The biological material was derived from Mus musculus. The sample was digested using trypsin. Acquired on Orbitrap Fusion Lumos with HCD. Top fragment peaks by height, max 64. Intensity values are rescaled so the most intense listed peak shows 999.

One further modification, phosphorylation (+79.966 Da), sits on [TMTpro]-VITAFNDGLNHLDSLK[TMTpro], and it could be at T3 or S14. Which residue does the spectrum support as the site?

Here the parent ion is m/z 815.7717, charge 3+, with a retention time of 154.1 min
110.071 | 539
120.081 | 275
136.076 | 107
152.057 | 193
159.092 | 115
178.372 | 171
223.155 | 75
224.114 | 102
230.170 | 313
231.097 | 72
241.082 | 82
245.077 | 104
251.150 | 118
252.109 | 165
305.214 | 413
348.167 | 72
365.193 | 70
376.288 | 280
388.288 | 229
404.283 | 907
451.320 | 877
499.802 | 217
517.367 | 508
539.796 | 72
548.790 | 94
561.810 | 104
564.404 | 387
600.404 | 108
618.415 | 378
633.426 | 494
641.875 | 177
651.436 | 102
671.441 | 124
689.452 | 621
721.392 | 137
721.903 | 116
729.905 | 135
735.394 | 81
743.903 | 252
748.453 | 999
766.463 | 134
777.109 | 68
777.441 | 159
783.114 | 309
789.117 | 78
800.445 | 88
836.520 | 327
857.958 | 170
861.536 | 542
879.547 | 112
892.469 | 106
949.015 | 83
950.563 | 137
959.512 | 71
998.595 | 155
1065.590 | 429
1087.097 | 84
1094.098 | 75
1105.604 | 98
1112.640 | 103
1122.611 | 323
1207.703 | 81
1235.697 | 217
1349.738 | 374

S14 carries the modification: [TMTpro]-VITAFNDGLNHLDS[Phospho]LK[TMTpro]. Looking at b_3 at 618.415, b_4 at 689.452 and b_7 at 1065.590, the match is with S14, not with T3.

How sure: firm, 99%
Marked peaks: y_4-H3PO4 = 748.453, b_1 = 404.283, y_1 = 451.320, b_4 = 689.452, y_5-H3PO4 = 861.536, H immonium = 110.071, b_2 = 517.367, y_3-H3PO4 = 633.426, b_7 = 1065.590, whole tag = 305.214, y_2 = 564.404, b_3 = 618.415, b_10 = 1349.738, b_5 = 836.520, b_8 = 1122.611, p-H3PO4+++ = 783.114, a_1 = 376.288, F immonium = 120.081, b_11++ = 743.903, y_6-H3PO4++ = 499.802, b_9 = 1235.697, y_9-H3PO4++ = 641.875, b_13++ = 857.958, int NH = 252.109, y_6-H3PO4 = 998.595, b_6 = 950.563, b_4-H2O = 671.441, int HL = 251.150, b_3-H2O = 600.404, b_14-H3PO4++ = 892.469, y_7-H3PO4 = 1112.640, int NH-CO = 224.114, y_6++ = 548.790, b_12++ = 800.445, b_15-H3PO4++ = 949.015, a_9 = 1207.703, b_11-NH3++ = 735.394, int HL-CO = 223.155, y_5 = 959.512, int LNH = 365.193